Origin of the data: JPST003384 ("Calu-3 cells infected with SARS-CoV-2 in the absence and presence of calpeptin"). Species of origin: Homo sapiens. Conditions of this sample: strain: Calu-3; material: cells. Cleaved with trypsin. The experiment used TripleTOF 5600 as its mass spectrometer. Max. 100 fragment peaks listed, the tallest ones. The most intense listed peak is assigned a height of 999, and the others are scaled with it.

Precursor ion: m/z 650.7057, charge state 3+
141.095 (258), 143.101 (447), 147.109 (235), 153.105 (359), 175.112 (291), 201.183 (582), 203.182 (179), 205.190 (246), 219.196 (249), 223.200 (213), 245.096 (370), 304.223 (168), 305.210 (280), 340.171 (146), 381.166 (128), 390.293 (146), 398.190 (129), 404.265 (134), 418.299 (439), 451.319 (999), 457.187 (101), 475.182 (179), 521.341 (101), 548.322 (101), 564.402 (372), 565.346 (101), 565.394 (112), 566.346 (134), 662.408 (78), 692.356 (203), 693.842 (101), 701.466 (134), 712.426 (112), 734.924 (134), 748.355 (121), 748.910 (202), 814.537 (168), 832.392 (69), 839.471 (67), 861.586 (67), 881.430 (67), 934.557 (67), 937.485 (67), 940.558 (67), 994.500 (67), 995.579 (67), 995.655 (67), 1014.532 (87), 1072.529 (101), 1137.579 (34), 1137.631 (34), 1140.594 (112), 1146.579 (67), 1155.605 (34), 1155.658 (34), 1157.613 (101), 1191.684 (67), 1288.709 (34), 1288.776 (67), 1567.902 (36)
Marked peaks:
ion	m/z
b1+	418.299
y1+	451.319
PDFD internal	475.182
y2+	564.402
b9++	693.842
y3+	701.466
y4+	814.537
y7+	1191.684
y8+	1288.709
Hits:
1) [+304.2054]-IPM[+15.9949]PDFDLHLK[+304.2054] (99%)
Modifications: an iTRAQ 8-plex tag on the N-terminus, oxidation on M3 and an iTRAQ 8-plex tag on K11
Chemical formula: C76[13C]14H144N20[15N]2O23S
Theoretical neutral mass: 1949.0906 Da
Precursor error: +2.4 ppm
Bond coverage: 7 of 10
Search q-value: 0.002
Protein match: Neuroblast differentiation-associated protein AHNAK (AHNAK, Q09666)
Position in protein: 2963-2973
Organism: Homo sapiens